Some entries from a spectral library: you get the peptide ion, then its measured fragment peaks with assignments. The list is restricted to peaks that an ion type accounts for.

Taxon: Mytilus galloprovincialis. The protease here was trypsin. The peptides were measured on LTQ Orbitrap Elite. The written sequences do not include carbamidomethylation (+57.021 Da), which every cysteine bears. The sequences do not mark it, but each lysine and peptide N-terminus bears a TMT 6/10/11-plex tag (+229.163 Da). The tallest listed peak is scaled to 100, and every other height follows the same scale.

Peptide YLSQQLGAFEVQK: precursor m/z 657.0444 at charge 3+
101.071 21 imm Q
120.081 100 imm F
230.170 99 tag ion
376.275 51 y1
393.235 28 b1
504.335 58 y2
506.317 52 b2
575.338 23 b3-18
593.348 38 b3
603.405 45 y3
693.413 14 a4
721.410 49 b4
732.447 20 y4
821.477 19 a5
849.465 47 b5
1019.569 20 b7
Conf.: near certain

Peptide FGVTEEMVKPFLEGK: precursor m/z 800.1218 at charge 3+
120.080 6 imm F
230.168 100 tag ion
349.241 10 a1
376.273 4 y1
377.236 8 b1
433.294 14 y2
434.257 12 b2
505.329 5 a3
533.325 11 b3
562.336 11 y3
634.369 3 b4
675.421 12 y4
763.413 15 b5
822.480 6 y5
864.460 6 a6
892.453 23 b6
919.539 46 y6
1023.491 19 b7
1122.559 10 b8
Conf.: near certain

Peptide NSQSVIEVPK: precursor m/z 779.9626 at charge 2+
230.170 77 tag ion
285.119 3 int SQS-18
303.129 3 int SQS
316.217 5 a1
342.202 3 int VIE
344.212 18 b1
376.275 17 y1
402.197 2 int SQSV
403.249 10 a2
429.233 3 int SVIE
431.244 15 b2
473.327 100 y2
531.307 10 a3
559.303 24 b3
572.395 10 y3
618.339 10 a4
628.323 6 b4-18
629.311 2 b4-17
646.334 46 b4
701.441 6 y4
717.409 20 a5
727.394 5 b5-18
728.379 4 b5-17
745.402 49 b5
814.521 8 y5
830.489 4 a6
841.454 3 b6-17
858.487 32 b6
959.527 5 a7
970.495 8 b7-17
987.528 60 b7
1000.615 3 y7
1086.595 19 b8
1558.919 8 precursor
Conf.: near certain

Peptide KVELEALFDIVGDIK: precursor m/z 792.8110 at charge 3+
120.080 20 imm F
157.132 5 int AL-28
185.127 3 int AL
201.122 8 int VE-28
229.117 4 int VE
230.168 41 tag ion
263.100 5 int FD
272.122 5 int VGD
376.183 9 int LFD
376.273 40 y1
464.812 5 b4(2+)
489.355 57 y2
559.429 3 a1
587.423 14 b1
604.381 12 y3
658.495 4 a2
661.403 68 y4
686.487 6 b2
760.469 45 y5
815.531 34 b3
873.548 13 y6
928.608 7 b4
988.577 10 y7
1029.659 27 a5
1057.655 100 b5
1128.693 84 b6
1135.640 8 y8
1503.865 64 b9
Conf.: near certain

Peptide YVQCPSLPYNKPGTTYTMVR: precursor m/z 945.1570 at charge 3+
133.042 8 imm C(cam)
136.074 6 imm Y
175.118 19 y1
230.168 100 tag ion
257.159 5 y2-17
327.110 7 int CPS-18
345.120 7 int CPS
365.236 24 a1
375.162 4 int PYN
388.161 5 int VQC
393.231 49 b1
464.304 16 a2
492.298 39 b2
592.360 10 a3
620.356 51 b3
669.333 4 y5
732.418 10 int PYNK
752.390 19 a4
770.375 6 y6
780.385 37 b4
878.953 6 y13(2+)
928.441 4 y8
936.474 7 a6
947.446 4 b6-17
964.470 24 b6
1008.478 6 y9-17
1025.499 67 y9
1049.554 11 a7
1077.551 13 b7
1756.914 32 y13
1887.997 9 b12-18
Conf.: near certain

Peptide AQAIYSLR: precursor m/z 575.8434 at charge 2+
101.071 5 imm Q
112.087 6 imm R-17
136.076 46 imm Y
158.092 18 y1-17
172.108 4 int QA-28
173.129 18 int SL-28
175.119 76 y1
200.103 23 int QA
201.124 7 int SL
223.108 4 int YS-28
230.171 60 tag ion
251.103 8 int YS
271.177 16 y2-17
273.213 18 a1
288.203 13 y2
301.208 25 b1
313.187 9 int QAI
358.209 9 y3-17
375.235 10 y3
401.271 10 a2
429.266 48 b2
472.309 20 a3
500.303 100 b3
521.272 7 y4-17
538.298 10 y4
585.392 14 a4
613.387 67 b4
651.383 6 y5
722.418 14 y6
776.450 23 b5
833.453 6 y7-17
835.486 6 a6
845.471 8 b6-18
850.481 18 y7
863.483 12 b6
1150.679 31 precursor
Conf.: near certain